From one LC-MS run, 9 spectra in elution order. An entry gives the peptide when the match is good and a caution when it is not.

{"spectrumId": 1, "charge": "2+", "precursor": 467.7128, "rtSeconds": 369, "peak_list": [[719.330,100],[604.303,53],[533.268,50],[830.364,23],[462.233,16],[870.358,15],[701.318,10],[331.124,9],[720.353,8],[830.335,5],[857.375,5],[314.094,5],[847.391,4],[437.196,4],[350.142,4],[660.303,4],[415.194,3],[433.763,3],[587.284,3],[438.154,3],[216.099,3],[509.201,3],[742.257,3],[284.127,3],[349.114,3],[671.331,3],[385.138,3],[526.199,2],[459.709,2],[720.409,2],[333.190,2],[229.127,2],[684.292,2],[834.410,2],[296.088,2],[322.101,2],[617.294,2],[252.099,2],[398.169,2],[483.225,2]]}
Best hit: SQDAAESAR [high]
Mods: none; Mass error: -4.4 ppm; Neutral mass: 933.411 Da
Fragment annotation:
- 719.330: y7
- 604.303: y6
- 533.268: y5
- 830.364: y8-NH3
- 462.233: y4
- 701.318: y7-H2O
- 331.124: b3
- 314.094: b3-NH3
- 847.391: y8
- 415.194: y8-H2O^2
- 587.284: y6-NH3
- 216.099: b2
- 385.138: b4-NH3
- 333.190: y3
- 229.127: y2-NH3

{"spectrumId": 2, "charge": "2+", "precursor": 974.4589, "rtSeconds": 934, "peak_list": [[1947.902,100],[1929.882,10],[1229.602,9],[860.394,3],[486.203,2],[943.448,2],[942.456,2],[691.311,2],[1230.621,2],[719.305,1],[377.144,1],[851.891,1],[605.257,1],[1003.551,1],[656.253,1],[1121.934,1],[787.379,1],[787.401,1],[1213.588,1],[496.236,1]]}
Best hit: EVM(ox)GATNPENADEGTIRK [low]
Neutral mass: 1946.903 Da
Fragment annotation:
- 1947.902: parent
- 1229.602: y11
- 860.394: y16^2
- 486.203: b5-H2O
- 942.456: parent-CH4SO^2
- 691.311: a7
- 719.305: b7
- 851.891: y16-NH3^2
- 605.257: b6

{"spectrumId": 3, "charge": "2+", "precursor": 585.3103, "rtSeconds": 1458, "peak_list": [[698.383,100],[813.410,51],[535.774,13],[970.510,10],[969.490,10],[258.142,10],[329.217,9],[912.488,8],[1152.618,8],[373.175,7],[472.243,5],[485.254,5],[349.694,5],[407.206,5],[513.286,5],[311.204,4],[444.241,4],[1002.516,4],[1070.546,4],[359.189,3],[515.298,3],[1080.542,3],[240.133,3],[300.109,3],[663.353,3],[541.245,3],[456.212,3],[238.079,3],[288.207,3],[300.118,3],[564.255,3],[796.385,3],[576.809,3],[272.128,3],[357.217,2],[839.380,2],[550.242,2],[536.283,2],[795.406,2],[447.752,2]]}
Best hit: VTGVDPSPELR [very high]
Mods: none; Mass error: -2.4 ppm; Neutral mass: 1168.606 Da
Fragment annotation:
- 698.383: y6
- 813.410: y7
- 535.774: y10^2
- 969.490: y9
- 258.142: b3
- 329.217: a4
- 912.488: y8
- 373.175: TGVD internal
- 472.243: b5
- 485.254: y9^2
- 349.694: y6^2
- 407.206: y7^2
- 1070.546: y10
- 240.133: b3-H2O
- 288.207: y2
- 300.118: DPS internal
- 796.385: y7-NH3
- 576.809: parent-NH3^2
- 357.217: b4
- 795.406: y7-H2O

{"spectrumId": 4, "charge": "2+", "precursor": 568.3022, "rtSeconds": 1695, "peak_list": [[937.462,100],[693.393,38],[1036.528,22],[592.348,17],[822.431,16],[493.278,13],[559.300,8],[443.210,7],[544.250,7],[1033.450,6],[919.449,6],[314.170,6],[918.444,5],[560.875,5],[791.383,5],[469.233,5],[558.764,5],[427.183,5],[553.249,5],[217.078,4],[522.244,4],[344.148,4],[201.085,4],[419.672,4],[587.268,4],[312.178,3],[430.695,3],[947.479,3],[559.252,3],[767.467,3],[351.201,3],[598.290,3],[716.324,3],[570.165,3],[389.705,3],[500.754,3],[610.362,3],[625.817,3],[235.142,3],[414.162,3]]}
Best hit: VVDETVAAFGK [very high]
Mods: none; Mass error: -2.0 ppm; Neutral mass: 1134.590 Da
Fragment annotation:
- 937.462: y9
- 693.393: y7
- 1036.528: y10
- 592.348: y6
- 822.431: y8
- 493.278: y5
- 559.300: parent-H2O^2
- 443.210: b4
- 919.449: y9-H2O
- 314.170: b3
- 469.233: y9^2
- 351.201: y3

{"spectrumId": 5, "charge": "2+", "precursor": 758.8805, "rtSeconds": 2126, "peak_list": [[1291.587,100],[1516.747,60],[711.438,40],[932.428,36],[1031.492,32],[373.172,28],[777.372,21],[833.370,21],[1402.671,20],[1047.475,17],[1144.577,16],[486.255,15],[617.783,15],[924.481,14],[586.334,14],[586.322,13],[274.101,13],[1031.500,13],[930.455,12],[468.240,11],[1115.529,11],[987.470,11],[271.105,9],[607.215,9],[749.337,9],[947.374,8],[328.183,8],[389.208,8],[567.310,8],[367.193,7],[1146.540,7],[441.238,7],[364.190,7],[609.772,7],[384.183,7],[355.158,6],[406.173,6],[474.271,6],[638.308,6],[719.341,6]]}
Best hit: SADVLVVDDEADIR [high]
Mods: none; Mass error: +3.1 ppm; Neutral mass: 1515.746 Da
Fragment annotation:
- 1516.747: parent
- 932.428: y8
- 373.172: b4
- 833.370: y7
- 1144.577: y10
- 486.255: b5
- 274.101: b3
- 1031.500: y9
- 468.240: b5-H2O
- 567.310: b6-H2O
- 355.158: b4-H2O
- 474.271: y4
Another precursor seems to contribute: NSSLQGGYFM(ox)IGAR (2+, m/z 758.86): y8 930.455, y9 987.470, y10 1115.529, y13 1402.671

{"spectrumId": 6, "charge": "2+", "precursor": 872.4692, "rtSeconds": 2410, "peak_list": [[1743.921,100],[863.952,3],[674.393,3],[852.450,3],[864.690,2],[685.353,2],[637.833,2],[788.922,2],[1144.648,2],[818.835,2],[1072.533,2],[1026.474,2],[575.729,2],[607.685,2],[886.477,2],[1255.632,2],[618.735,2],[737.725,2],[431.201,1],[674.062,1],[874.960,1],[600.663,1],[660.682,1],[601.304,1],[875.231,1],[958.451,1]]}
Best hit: IGAMVETRPDWLISR [high]
Mods: none; Mass error: +5.8 ppm; Neutral mass: 1742.924 Da
Fragment annotation:
- 1743.921: parent
- 863.952: parent-NH3^2
- 674.393: y5
- 685.353: b12^2
- 886.477: y7
- 1255.632: y10-NH3
- 601.304: b6

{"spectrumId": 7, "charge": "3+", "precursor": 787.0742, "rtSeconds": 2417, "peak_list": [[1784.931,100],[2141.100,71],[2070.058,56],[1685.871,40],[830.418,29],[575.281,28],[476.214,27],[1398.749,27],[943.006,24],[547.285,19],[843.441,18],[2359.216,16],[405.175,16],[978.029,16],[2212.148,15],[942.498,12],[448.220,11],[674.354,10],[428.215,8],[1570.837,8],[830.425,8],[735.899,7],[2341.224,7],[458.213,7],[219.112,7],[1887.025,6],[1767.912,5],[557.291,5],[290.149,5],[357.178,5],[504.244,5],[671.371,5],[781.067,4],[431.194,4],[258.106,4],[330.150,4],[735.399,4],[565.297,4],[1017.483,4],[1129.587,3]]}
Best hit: FAADAVVDTAGIVNGKPGEIVC(cam)R [very high]
Mods: carbamidomethylation on C22; Mass error: +0.3 ppm; Neutral mass: 2358.201 Da
Fragment annotation:
- 1784.931: y17
- 2141.100: y21
- 2070.058: y20
- 1685.871: y16
- 830.418: y7
- 575.281: b6
- 476.214: b5
- 1398.749: y13
- 943.006: y18^2 M+1
- 547.285: a6
- 843.441: y16^2
- 2359.216: parent
- 405.175: b4
- 978.029: y19^2
- 2212.148: y22
- 942.498: y18^2
- 448.220: a5
- 674.354: b7
- 1570.837: y15
- 219.112: b2
- 1767.912: y17-NH3
- 290.149: b3
- 357.178: ADAV internal
- 671.371: y12^2
- 781.067: parent-H2O^3
- 258.106: AAD internal
- 735.399: y14^2
- 565.297: y10^2
- 1129.587: y10

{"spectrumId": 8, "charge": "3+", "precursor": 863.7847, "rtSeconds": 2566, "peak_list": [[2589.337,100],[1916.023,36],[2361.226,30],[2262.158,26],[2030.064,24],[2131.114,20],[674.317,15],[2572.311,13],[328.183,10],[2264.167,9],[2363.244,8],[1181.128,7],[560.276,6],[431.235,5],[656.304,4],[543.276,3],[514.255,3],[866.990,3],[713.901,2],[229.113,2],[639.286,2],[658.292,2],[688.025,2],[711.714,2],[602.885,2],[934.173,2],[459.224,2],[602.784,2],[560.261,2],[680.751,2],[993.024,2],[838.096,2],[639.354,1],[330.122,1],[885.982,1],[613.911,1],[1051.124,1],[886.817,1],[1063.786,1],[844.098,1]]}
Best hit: VEVMTNPSAAYRPDGSGGVINLITK [high]
Mods: none; Mass error: +2.1 ppm; Neutral mass: 2588.332 Da
Fragment annotation:
- 2589.337: parent
- 1916.023: y19
- 2361.226: y23
- 2262.158: y22
- 2030.064: y20
- 2131.114: y21
- 674.317: b6
- 328.183: b3
- 560.276: b5
- 431.235: a4
- 656.304: b6-H2O
- 713.901: y14^2
- 459.224: b4

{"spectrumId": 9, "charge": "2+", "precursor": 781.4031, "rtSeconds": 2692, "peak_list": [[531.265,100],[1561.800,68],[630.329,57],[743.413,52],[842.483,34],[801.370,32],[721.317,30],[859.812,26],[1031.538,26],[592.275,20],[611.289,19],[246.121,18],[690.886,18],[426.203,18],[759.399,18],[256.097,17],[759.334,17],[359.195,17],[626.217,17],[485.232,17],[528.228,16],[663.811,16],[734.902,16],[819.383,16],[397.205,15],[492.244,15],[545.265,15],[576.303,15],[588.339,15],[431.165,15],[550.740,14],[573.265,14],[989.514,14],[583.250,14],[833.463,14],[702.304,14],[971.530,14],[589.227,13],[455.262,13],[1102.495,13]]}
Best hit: DGTLGFEVIVGGGQGR [high]
Mods: none; Mass error: +1.3 ppm; Neutral mass: 1560.792 Da
Fragment annotation:
- 531.265: y6
- 1561.800: parent
- 630.329: y7
- 743.413: y8
- 842.483: y9
- 801.370: b8-H2O
- 1031.538: b10
- 426.203: b5-H2O
- 819.383: b8
- 573.265: b6-H2O
- 702.304: b7-H2O
- 971.530: y10

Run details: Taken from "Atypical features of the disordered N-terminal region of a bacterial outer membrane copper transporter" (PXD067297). The specimen is from Caulobacter vibrioides NA1000. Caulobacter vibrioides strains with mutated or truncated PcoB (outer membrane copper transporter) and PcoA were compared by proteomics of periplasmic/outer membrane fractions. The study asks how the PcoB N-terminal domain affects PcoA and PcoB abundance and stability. Experimental condition: strain: NA1000; medium: PYE. Protease used: trypsin. The mass spectrometer used for acquisition was timsTOF Pro.